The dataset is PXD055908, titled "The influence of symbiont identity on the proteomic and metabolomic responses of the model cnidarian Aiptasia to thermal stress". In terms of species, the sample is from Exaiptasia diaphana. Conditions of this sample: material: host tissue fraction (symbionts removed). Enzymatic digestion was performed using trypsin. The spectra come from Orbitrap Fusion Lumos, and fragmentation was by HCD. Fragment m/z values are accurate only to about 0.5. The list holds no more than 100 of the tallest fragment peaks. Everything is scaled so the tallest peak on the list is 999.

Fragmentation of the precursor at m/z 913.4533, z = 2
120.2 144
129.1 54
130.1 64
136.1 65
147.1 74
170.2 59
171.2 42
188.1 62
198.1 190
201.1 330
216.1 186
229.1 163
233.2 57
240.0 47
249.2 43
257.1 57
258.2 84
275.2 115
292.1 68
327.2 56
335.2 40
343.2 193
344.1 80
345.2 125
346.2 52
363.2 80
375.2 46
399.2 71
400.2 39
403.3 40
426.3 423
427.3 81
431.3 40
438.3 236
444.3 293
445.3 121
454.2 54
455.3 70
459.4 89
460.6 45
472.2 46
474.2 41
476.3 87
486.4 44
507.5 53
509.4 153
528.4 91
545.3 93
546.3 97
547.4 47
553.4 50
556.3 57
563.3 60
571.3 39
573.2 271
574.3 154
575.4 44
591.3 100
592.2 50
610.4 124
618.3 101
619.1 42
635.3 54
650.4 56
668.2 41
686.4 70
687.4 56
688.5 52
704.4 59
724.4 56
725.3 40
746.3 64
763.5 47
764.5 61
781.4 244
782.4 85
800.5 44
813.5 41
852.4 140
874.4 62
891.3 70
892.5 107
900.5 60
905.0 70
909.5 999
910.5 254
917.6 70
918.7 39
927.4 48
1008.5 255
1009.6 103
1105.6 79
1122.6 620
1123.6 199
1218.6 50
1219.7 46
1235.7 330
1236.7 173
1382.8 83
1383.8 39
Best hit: DINTFINVGAGNTAYQK
Confidence: almost certain, 99%
Mods: none
Elemental formula: C80H124N22O27
Mass error: -4.7 ppm
Explained intensity: 70%
Cleavages seen: 15 of 16
Protein match: GST C-terminal domain-containing protein (A0A913XX41)
Neutral mass: 1824.892 Da
Order not fixed by the main ion series: D1-I2
Interpreted peaks: 147.1 -> y1+; 275.2 -> y2+; 438.3 -> y3+; 509.4 -> y4+; 610.4 -> y5+; 724.4 -> y6+; 781.4 -> y7+; 852.4 -> y8+; 909.5 -> y9+; 455.3 -> y9++; 1008.5 -> y10+; 1122.6 -> y11+; 1235.7 -> y12+; 618.3 -> y12++; 1382.8 -> y13+; 229.1 -> b2+; 343.2 -> b3+; 444.3 -> b4+; 591.3 -> b5+; 704.4 -> b6+; 917.6 -> b8+; 129.1 -> y1-H2O+; 130.1 -> y1-NH3+; 257.1 -> y2-H2O+; 258.2 -> y2-NH3+; 763.5 -> y7-H2O+; 764.5 -> y7-NH3+; 892.5 -> y9-NH3+; 1105.6 -> y11-NH3+; 1218.6 -> y12-NH3+; 426.3 -> b4-H2O+; 573.2 -> b5-H2O+; 686.4 -> b6-H2O+; 800.5 -> b7-H2O+; 900.5 -> b8-NH3+; 201.1 -> a2+; 563.3 -> a5+; 120.2 -> imm(F); 136.1 -> imm(Y); 427.3 -> b4-H2O+ 13C; 445.3 -> b4+ 13C; 782.4 -> y7+ 13C; 910.5 -> y9+ 13C; 918.7 -> b8+ 13C; 1009.6 -> y10+ 13C; 1123.6 -> y11+ 13C; 1219.7 -> y12-NH3+ 13C; 1236.7 -> y12+ 13C; 1383.8 -> y13+ 13C